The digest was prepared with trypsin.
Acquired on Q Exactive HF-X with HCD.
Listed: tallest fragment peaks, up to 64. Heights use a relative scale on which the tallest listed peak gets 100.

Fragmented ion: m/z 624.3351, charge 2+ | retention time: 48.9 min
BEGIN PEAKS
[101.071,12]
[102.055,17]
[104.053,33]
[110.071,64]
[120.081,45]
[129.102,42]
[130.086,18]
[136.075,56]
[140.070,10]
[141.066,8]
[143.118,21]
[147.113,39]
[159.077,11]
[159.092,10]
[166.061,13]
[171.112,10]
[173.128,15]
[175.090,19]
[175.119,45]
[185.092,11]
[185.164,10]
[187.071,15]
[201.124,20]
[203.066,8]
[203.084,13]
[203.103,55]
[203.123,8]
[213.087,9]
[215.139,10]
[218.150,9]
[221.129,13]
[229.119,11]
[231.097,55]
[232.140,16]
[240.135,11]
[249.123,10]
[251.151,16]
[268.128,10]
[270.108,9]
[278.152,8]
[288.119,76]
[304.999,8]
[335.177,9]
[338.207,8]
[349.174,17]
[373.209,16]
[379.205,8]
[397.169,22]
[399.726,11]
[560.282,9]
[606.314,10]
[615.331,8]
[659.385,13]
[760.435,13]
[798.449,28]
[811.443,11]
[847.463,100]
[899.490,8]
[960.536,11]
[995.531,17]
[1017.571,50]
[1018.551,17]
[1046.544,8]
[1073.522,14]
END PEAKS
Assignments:
mz,ion
175.119,y1
232.140,y2
659.385,y6
760.435,y7
847.463,y8
1017.571,y10
231.097,b2
288.119,b3
213.087,b2-H2O
270.108,b3-H2O
203.103,a2
615.331,p-H2O^2
102.055,imm. E
Peptide call: TEGISTTNLVGR
Probability: 99%
Other contenders: n/a
PTMs: none
Elemental formula: C51H90N16O20
Monoisotopic mass: 1246.6517 Da
Intensity explained: 36%
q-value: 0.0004
Residues the ladder does not order: T1-E2, T7-V10